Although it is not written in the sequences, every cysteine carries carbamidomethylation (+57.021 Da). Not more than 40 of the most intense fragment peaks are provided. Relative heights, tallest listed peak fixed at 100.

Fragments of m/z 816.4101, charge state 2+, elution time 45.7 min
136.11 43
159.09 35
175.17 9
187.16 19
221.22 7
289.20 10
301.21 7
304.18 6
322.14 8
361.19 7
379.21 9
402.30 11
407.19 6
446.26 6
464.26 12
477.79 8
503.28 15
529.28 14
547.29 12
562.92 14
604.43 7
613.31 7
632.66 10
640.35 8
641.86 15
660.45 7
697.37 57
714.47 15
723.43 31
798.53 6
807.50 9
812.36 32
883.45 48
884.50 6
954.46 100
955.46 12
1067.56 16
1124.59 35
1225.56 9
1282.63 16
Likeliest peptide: SVYGTGIAADGHTLNR - 99%
Modified residues: none | Formula: C69H110N22O24 | Theoretical neutral mass: 1630.8063 Da | Bond coverage: 14 of 15 | Observed mass: 1630.806 Da
Peak annotations: imm(Y) (136.11) | a2 (159.09) | y1 (175.17) | b2 (187.16) | y2 (289.20) | a3 (322.14) | a4 (379.21) | y3 (402.30) | b4 (407.19) | y9^2 (477.79) | y4 (503.28) | b6-H2O (547.29) | y11^2 (562.92) | y12-H2O^2 (604.43) | y12^2 (613.31) | y5 (640.35) | y13^2 (641.86) | b7-H2O (660.45) | y6 (697.37) | y14-H2O^2 (714.47) | y14^2 (723.43) | parent-H2O^2 (807.50) | y7 (812.36) | y8 (883.45) | y8+i (884.50) | y9 (954.46) | y9+i (955.46) | y10 (1067.56) | y11 (1124.59) | y12 (1225.56) | y13 (1282.63)

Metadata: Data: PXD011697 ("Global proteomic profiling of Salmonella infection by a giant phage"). Organism(s): Salmonella phage SPN3US. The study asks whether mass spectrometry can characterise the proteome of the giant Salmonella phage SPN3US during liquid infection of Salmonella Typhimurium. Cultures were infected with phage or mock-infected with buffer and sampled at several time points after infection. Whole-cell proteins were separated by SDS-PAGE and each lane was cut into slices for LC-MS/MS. The sample: material: cells; medium: M9CA medium with glucose. Proteolytic enzyme: trypsin. The mass spectrometer was Orbitrap Fusion Lumos. Fragment tolerance: 0.5 m/z.